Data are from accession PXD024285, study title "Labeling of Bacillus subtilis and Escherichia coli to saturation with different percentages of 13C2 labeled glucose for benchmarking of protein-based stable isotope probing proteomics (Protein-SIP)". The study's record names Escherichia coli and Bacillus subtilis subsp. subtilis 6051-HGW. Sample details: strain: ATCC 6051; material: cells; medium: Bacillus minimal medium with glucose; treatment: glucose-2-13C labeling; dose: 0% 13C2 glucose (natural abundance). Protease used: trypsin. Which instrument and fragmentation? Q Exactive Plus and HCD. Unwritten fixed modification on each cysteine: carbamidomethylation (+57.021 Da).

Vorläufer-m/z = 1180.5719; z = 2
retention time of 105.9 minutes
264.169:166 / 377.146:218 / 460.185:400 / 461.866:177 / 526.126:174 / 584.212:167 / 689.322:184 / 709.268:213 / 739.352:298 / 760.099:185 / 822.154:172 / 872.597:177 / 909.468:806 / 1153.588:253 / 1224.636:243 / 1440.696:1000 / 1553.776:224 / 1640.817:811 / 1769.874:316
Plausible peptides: {"EQYGLESIDTAMIAVNESYVK": "90%"}
Modified residues: none
Intensity explained: 70%
Bonds covered: 8 of 20
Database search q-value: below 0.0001
Organism: Bacillus subtilis
Precursor neutral mass: 2359.129 Da
Order not fixed by the main ion series: E1-L5, D9-T10, M12-I13, A14-V15, N16-K21
Fragment matches:
264.169:166 (?) / 377.146:218 (?) / 460.185:400 (b4-H2O) / 461.866:177 (?) / 526.126:174 (?) / 584.212:167 (?) / 689.322:184 (?) / 709.268:213 (?) / 739.352:298 (y6) / 760.099:185 (?) / 822.154:172 (?) / 872.597:177 (?) / 909.468:806 (y8) / 1153.588:253 (y10) / 1224.636:243 (y11) / 1440.696:1000 (y13) / 1553.776:224 (y14) / 1640.817:811 (y15) / 1769.874:316 (y16)